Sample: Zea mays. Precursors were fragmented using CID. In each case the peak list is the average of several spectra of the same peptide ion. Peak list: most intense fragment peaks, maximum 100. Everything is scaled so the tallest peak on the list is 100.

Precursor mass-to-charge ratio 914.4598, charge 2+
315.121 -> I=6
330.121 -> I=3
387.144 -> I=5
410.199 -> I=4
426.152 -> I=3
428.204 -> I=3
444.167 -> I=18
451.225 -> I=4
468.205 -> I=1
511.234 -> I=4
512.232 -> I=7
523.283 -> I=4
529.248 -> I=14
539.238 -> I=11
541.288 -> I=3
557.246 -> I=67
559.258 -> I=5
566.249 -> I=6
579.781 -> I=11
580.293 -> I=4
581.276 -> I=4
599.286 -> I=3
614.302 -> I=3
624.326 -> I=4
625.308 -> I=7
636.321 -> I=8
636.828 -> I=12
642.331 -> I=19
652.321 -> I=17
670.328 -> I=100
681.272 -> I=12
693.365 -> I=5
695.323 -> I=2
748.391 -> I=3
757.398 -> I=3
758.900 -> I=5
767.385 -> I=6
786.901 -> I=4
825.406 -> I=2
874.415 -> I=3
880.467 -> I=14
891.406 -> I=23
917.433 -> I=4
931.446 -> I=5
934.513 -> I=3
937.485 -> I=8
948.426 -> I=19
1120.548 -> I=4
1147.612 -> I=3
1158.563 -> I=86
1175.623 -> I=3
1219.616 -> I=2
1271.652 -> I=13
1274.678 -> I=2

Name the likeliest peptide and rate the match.
GGAEEILPLGPLN[Deamidated]DFER
How sure: high, 99%
Also possible: none

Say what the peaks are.
451.225  y3
566.249  y4
681.272  y5
891.406  y7
948.426  y8
1158.563  y10
579.781  y10++
1271.652  y11
636.321  y11++
757.398  y13++
315.121  b4
444.167  b5
557.246  b6
670.328  b7
767.385  b8
880.467  b9
937.485  b10
1147.612  b12
748.391  y13-H2O++
426.152  b5-H2O
539.238  b6-H2O
652.321  b7-H2O
529.248  a6
642.331  a7
330.121  internal-AEE
387.144  internal-GAEE
636.828  y11++ M+1

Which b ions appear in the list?
b4, b5, b6, b7, b8, b9, b10 and b12.

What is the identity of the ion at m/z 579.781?
The peak at m/z 579.781 is assigned to y10++, which represents the last 10 residues (PLGPLNDFER), charge 2+.

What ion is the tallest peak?
m/z 670.328 is assigned as b7, that is, the first 7 residues (GGAEEIL), charge 1+.